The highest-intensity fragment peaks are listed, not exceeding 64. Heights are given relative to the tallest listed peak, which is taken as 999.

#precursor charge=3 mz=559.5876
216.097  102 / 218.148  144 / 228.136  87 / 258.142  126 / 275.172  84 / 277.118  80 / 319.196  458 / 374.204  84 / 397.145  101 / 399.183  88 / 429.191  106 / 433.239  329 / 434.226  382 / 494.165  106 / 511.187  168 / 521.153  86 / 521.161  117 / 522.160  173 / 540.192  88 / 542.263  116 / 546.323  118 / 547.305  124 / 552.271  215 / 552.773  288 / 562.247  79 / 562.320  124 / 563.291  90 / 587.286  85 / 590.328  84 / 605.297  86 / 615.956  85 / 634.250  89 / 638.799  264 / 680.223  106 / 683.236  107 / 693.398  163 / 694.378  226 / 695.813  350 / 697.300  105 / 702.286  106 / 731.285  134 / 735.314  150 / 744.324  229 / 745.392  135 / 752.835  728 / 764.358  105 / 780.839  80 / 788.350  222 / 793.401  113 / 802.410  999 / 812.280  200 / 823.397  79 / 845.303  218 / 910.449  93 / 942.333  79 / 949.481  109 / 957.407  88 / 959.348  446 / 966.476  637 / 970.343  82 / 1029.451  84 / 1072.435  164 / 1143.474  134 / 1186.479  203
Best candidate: TANDGDHGSEFLNTAK [near certain, 99%]
PTMs: none; Mass error: -1.7 ppm; Bonds covered: 10 of 15; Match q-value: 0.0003
Fragment assignments: y(2) = 218.148; y(3) = 319.196; internal-DHGS = 397.145; y(4) = 433.239; y(5) = 546.323; y(10)^2 = 552.271; y(10)^2 isotope = 552.773; y(6) = 693.398; y(13)^2 = 695.813; y(14)-NH3^2 = 744.324; y(14)^2 = 752.835; y(15)^2 = 788.350; y(9) = 966.476

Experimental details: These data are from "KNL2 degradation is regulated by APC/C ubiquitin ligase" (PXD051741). Organism of origin: Arabidopsis thaliana. Proteins were proteolysed with trypsin. Recorded on maXis.